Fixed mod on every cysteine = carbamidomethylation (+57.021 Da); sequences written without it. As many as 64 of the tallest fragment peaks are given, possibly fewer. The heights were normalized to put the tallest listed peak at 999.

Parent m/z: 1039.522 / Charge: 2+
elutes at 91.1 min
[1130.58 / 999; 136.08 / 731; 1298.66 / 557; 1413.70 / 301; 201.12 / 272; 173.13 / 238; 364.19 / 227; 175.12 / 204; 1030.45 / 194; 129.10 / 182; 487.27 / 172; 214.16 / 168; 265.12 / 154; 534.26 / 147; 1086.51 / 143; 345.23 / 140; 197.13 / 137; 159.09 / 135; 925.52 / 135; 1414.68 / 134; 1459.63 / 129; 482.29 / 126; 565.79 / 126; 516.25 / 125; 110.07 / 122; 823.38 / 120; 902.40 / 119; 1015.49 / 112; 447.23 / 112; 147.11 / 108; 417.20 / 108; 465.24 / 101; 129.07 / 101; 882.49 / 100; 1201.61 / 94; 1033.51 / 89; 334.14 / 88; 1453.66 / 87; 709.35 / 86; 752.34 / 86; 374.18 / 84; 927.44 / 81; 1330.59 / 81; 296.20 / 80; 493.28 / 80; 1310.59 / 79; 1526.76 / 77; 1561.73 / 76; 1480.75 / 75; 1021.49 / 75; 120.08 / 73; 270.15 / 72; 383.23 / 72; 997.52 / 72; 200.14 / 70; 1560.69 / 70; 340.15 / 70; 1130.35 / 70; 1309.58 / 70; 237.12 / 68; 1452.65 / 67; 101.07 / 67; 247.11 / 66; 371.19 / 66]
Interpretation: SLYTSIDPAPPLATNDSTSK (secure)
Formula: C90H144N22O34 | Calculated mass: 2077.0215 Da | Cleavages seen: 12 of 19 | From protein: Deoxyhypusine hydroxylase (LIA1, Q59Z14) | Protein positions: 162-181 | Precursor neutral mass: 2077.029 Da
Assignments: 129.10: y1-H2O; 136.08: imm Y; 147.11: y1; 173.13: a2; 201.12: b2; 237.12: internal YT-CO; 247.11: internal YT-H2O; 265.12: internal YT; 364.19: b3; 383.23: internal PLAT; 417.20: internal TSID; 447.23: b4-H2O; 465.24: b4; 534.26: b5-H2O; 565.79: y11²⁺; 752.34: y7; 823.38: y8; 1033.51: y10; 1130.58: y11; 1201.61: y12; 1298.66: y13; 1413.70: y14; 1526.76: y15

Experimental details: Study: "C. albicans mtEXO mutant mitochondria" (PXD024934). Species of origin: Candida albicans. Recorded for this sample: material: isolated mitochondria; extract: FASP trypsin digest. The digest was prepared with trypsin. Precursors were fragmented using HCD; instrument: LTQ Orbitrap Elite.